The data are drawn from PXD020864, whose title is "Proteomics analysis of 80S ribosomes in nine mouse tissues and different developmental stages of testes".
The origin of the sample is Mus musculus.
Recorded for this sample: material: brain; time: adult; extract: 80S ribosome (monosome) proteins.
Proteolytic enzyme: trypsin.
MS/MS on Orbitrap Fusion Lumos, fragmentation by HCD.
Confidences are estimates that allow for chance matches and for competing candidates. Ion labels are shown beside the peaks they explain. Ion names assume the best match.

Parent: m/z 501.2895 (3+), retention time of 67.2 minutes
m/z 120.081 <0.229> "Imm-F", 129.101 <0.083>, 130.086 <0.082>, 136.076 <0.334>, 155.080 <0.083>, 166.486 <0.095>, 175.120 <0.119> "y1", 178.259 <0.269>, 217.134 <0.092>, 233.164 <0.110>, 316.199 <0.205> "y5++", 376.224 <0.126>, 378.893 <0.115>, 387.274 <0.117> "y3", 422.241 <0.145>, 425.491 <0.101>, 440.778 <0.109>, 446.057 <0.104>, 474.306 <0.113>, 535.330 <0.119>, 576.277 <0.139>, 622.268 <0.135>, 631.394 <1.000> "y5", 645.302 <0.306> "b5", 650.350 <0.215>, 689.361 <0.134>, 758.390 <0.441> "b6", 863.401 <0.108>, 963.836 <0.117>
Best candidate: KEVC[Carbamidomethyl]QLLPFLVR
ID confidence: fairly high
Calculated monoisotopic mass: 1500.8487 Da
Precursor mass error: -1.3 ppm
Backbone bonds with an ion: 5 of 11
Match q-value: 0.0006
Protein match: Neurochondrin (Ncdn, Q9Z0E0)
Species: Mus musculus
Measured neutral mass: 1500.847 Da